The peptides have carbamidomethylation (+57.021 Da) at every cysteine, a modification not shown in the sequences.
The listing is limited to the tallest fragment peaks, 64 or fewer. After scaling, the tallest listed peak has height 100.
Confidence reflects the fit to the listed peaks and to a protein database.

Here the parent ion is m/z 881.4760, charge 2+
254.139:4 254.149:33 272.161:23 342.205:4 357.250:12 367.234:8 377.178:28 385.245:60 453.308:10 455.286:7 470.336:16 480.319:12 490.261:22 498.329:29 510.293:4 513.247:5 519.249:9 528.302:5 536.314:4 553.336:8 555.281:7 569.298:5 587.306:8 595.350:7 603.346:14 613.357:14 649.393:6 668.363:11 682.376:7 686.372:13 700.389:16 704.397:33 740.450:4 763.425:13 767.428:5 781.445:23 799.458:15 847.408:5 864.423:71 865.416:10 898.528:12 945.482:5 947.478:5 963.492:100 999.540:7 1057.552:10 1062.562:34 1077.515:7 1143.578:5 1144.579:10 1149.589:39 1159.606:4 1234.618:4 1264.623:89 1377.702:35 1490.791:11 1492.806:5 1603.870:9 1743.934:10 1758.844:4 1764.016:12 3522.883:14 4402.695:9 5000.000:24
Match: GTLLIDSVVCTLLSDR (confidence 99%)
Formula: C75H132N20O26S | Theoretical neutral mass: 1760.9342 Da | Mass error: +1.8 ppm | Matched intensity: 75% | Cleavages seen: 12 of 15 | Measured neutral mass: 1760.937 Da | Residues the ladder does not order: G1-T2, S14-R16
Interpreted peaks: 377.178 = y3, 490.261 = y4, 603.346 = y5, 704.397 = y6, 864.423 = y7, 963.492 = y8, 1062.562 = y9, 1149.589 = y10, 1264.623 = y11, 1377.702 = y12, 1490.791 = y13, 1603.870 = y14, 272.161 = b3, 385.245 = b4, 498.329 = b5, 613.357 = b6, 700.389 = b7, 799.458 = b8, 898.528 = b9, 1159.606 = b11, 945.482 = y8-H2O, 254.149 = b3-H2O, 367.234 = b4-H2O, 480.319 = b5-H2O, 595.350 = b6-H2O, 682.376 = b7-H2O, 781.445 = b8-H2O, 357.250 = a4, 470.336 = a5, 342.205 = int. LID, 455.286 = int. LLID

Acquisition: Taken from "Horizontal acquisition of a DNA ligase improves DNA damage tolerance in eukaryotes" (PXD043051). organism=Adineta vaga. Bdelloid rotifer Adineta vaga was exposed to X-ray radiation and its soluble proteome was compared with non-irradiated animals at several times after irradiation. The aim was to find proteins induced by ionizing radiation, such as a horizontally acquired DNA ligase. Sample details: material: whole animal soluble protein extract. Digest: trypsin. The instrument used was timsTOF Pro.